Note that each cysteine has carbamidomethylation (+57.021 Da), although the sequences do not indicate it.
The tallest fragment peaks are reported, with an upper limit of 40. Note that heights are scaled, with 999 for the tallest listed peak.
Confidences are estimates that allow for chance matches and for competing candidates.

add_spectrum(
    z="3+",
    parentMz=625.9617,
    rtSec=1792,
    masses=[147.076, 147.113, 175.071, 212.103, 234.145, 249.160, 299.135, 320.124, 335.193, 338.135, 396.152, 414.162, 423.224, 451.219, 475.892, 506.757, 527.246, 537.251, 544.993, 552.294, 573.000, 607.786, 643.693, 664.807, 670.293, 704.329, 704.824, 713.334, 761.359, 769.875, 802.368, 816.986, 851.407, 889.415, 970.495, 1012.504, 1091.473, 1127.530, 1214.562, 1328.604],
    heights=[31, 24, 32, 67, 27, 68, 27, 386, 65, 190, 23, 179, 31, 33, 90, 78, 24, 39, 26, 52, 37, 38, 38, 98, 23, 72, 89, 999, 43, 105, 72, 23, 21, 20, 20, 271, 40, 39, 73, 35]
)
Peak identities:
m/z 147.11: y1 +K
m/z 234.15: y2 +S
m/z 335.19: y3 +T
m/z 537.25: y5 +SD
m/z 802.37: y7 +HQ
m/z 1012.50: y9 +PL
m/z 506.76: y9^2+
m/z 1127.53: y10 +D
m/z 1214.56: y11 +S
m/z 607.79: y11^2+
m/z 1328.60: y12 +N
m/z 664.81: y12^2+
m/z 713.33: y13^2+ +P
m/z 769.88: y14^2+ +L
m/z 851.41: y15^2+ +Y
m/z 175.07: b2 +SS
m/z 338.14: b3 +Y
m/z 451.22: b4 +L
m/z 704.33: y13-H2O^2+
m/z 761.36: y14-NH3^2+
m/z 320.12: b3-H2O
m/z 704.82: b13-H2O^2+
m/z 147.08: a2
m/z 423.22: a4
m/z 212.10: int(PN)
m/z 299.14: int(PNS)
m/z 414.16: int(PNSD)
Candidate peptides: {"SSYLPNSDPLHQSDTSK": "confident, 99%"}
Modified residues: none; Molecular formula: C79H122N22O31; Theoretical neutral mass: 1874.8646 Da; Error: -0.7 ppm; Explained intensity: 87%; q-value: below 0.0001; Observed mass: 1874.863 Da; Order taken from the database: P9-L10, H11-Q12, S13-D14

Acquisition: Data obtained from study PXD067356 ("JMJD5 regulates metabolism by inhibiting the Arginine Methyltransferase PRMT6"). The study's record names Homo sapiens and Mus musculus. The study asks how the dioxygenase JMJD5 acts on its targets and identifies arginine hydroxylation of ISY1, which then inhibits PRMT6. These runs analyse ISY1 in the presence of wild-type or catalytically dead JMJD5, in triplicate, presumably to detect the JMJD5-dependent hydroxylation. Sample details: genotype: JMJD5 wild type. The proteins had been digested by trypsin. Instrument: Orbitrap Fusion Lumos; fragmentation: HCD.